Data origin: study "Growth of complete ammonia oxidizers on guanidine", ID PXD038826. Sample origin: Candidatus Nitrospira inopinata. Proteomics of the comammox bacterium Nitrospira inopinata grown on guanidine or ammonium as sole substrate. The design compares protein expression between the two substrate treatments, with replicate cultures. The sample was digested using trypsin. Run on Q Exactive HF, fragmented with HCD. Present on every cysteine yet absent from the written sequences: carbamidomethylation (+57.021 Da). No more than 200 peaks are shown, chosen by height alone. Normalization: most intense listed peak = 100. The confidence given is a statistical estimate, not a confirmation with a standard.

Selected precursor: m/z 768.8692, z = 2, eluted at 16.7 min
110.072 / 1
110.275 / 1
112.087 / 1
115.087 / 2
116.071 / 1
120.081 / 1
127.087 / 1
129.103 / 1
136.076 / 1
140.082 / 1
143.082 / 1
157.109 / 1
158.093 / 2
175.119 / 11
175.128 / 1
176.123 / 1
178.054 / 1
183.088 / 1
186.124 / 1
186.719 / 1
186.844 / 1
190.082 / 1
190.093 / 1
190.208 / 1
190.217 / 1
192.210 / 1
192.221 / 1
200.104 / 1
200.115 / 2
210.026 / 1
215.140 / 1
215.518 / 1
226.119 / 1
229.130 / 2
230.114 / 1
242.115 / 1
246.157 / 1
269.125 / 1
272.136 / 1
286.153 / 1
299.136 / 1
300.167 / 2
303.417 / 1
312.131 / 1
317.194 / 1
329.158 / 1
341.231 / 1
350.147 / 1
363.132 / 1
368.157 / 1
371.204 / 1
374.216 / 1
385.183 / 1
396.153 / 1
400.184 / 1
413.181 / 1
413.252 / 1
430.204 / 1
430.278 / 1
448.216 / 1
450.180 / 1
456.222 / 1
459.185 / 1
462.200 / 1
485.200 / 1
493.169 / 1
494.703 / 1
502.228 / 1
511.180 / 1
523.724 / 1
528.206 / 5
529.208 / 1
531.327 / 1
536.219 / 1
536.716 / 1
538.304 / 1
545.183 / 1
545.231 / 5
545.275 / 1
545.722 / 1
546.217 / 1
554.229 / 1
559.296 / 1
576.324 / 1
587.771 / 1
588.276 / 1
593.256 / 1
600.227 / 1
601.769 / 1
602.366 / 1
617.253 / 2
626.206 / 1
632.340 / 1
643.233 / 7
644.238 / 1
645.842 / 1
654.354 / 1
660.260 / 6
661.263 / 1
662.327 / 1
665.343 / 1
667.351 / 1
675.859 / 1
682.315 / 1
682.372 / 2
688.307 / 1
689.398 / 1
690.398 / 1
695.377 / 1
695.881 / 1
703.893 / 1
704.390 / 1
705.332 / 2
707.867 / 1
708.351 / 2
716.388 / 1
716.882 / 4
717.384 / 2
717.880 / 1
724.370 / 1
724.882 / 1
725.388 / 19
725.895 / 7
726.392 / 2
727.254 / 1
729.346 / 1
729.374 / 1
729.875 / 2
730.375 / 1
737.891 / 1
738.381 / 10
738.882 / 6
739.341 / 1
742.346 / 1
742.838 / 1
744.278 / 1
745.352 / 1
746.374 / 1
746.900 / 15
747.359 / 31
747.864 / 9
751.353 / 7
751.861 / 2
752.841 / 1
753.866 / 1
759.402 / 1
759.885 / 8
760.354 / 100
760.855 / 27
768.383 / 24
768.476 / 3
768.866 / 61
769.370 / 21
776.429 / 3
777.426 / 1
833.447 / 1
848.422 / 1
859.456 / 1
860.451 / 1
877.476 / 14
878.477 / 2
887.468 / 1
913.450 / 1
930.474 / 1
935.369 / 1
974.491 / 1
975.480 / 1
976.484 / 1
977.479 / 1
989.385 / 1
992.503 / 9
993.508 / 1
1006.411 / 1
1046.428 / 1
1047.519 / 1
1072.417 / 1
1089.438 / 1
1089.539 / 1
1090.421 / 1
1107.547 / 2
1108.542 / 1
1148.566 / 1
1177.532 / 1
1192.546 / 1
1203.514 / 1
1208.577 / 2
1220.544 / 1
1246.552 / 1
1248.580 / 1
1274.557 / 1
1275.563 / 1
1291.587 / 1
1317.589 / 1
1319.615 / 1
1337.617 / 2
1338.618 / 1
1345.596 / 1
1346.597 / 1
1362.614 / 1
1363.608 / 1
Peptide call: (carb)-RETDDTSSATLAAR, probability 90%
Mods: carbamylation on the N-terminus; Formula: C59H101N21O27; Calculated mass: 1535.7176 Da; Bonds covered: 13 of 13
Fragment matches: {"112.087": "imm R-NH3", "115.087": "AA-CO internal", "143.082": "AA internal", "157.109": "y1-H2O", "158.093": "y1-NH3", "175.119": "y1", "176.123": "y1 M+1", "200.115": "b1", "215.140": "TL internal", "229.130": "y2-NH3", "246.157": "y2", "300.167": "y3-NH3", "312.131": "b2-NH3", "317.194": "y3", "329.158": "b2", "413.181": "b3-NH3", "413.252": "y4-NH3", "430.204": "b3", "430.278": "y4", "459.185": "b8-H2O²⁺", "494.703": "b9-H2O²⁺", "528.206": "b4-NH3", "529.208": "b4-NH3 M+1", "531.327": "y5", "545.231": "b4", "545.722": "b10-NH3²⁺", "554.229": "b10²⁺", "601.769": "b11-H2O²⁺", "602.366": "y6", "643.233": "b5-NH3", "644.238": "b5-NH3 M+1", "660.260": "b5", "661.263": "b5 M+1", "689.398": "y7", "690.398": "y7 M+1", "744.278": "b6-NH3", "759.402": "y8-NH3", "760.354": "precursor-NH3²⁺", "760.855": "precursor-NH3²⁺ M+1", "768.866": "precursor²⁺", "769.370": "precursor²⁺ M+1", "776.429": "y8", "777.426": "y8 M+1", "877.476": "y9", "878.477": "y9 M+1", "935.369": "b8", "974.491": "y10-H2O", "975.480": "y10-NH3", "976.484": "y10-NH3 M+1", "977.479": "y10-NH3 M+2", "989.385": "b9-NH3", "992.503": "y10", "993.508": "y10 M+1", "1006.411": "b9", "1089.438": "b10-H2O", "1090.421": "b10-NH3", "1192.546": "a11", "1203.514": "b11-NH3", "1208.577": "y12", "1220.544": "b11", "1274.557": "b12-NH3", "1275.563": "b12-NH3 M+1", "1291.587": "b12", "1319.615": "y13-H2O", "1337.617": "y13", "1338.618": "y13 M+1", "1345.596": "b13-NH3", "1346.597": "b13-NH3 M+1", "1362.614": "b13", "1363.608": "b13 M+1"}